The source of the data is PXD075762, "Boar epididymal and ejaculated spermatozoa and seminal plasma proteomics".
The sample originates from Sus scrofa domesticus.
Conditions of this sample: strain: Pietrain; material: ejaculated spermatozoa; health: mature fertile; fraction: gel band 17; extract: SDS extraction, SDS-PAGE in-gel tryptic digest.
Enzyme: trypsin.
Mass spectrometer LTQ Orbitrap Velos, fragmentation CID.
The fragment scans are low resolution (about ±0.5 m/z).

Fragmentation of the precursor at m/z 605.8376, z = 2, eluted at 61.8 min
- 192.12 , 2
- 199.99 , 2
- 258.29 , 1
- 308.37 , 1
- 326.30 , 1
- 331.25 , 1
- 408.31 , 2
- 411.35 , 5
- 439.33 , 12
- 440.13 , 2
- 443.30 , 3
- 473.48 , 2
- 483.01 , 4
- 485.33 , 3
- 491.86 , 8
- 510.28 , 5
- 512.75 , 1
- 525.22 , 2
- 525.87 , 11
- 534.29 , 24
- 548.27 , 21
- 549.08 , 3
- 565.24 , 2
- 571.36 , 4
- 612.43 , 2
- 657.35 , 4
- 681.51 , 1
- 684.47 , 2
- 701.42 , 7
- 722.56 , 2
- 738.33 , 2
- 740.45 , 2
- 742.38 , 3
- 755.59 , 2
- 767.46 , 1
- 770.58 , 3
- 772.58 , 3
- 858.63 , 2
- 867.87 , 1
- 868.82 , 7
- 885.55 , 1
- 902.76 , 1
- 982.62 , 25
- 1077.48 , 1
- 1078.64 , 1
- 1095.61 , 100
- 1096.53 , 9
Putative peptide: [Gln->pyro-Glu]-QTIIATEKNIP
Assignment confidence: 0.99
Modifications: cyclisation to pyroglutamate on the N-terminus; Molecular formula: C54H91N13O18; Theoretical neutral mass: 1209.6605 Da; Bonds covered: 6 of 10; Order not fixed by the main ion series: Q1-I3, T6-E7, K8-N9
Fragment assignments:
- 192.12 , 2 <unknown>
- 199.99 , 2 <unknown>
- 258.29 , 1 <unknown>
- 308.37 , 1 <unknown>
- 326.30 , 1 <unknown>
- 331.25 , 1 <unknown>
- 408.31 , 2 <unknown>
- 411.35 , 5 <a(4)>
- 439.33 , 12 <b(4)>
- 440.13 , 2 <b(4) M+1>
- 443.30 , 3 <y(8)^2>
- 473.48 , 2 <unknown>
- 483.01 , 4 <unknown>
- 485.33 , 3 <unknown>
- 491.86 , 8 <b(9)^2>
- 510.28 , 5 <b(5)>
- 512.75 , 1 <unknown>
- 525.22 , 2 <unknown>
- 525.87 , 11 <unknown>
- 534.29 , 24 <unknown>
- 548.27 , 21 <b(10)^2>
- 549.08 , 3 <unknown>
- 565.24 , 2 <unknown>
- 571.36 , 4 <unknown>
- 612.43 , 2 <unknown>
- 657.35 , 4 <unknown>
- 681.51 , 1 <unknown>
- 684.47 , 2 <unknown>
- 701.42 , 7 <y(6)>
- 722.56 , 2 <b(7)-H2O>
- 738.33 , 2 <unknown>
- 740.45 , 2 <b(7)>
- 742.38 , 3 <unknown>
- 755.59 , 2 <unknown>
- 767.46 , 1 <unknown>
- 770.58 , 3 <unknown>
- 772.58 , 3 <y(7)>
- 858.63 , 2 <unknown>
- 867.87 , 1 <unknown>
- 868.82 , 7 <unknown>
- 885.55 , 1 <unknown>
- 902.76 , 1 <unknown>
- 982.62 , 25 <b(9)>
- 1077.48 , 1 <unknown>
- 1078.64 , 1 <unknown>
- 1095.61 , 100 <b(10)>
- 1096.53 , 9 <b(10) M+1>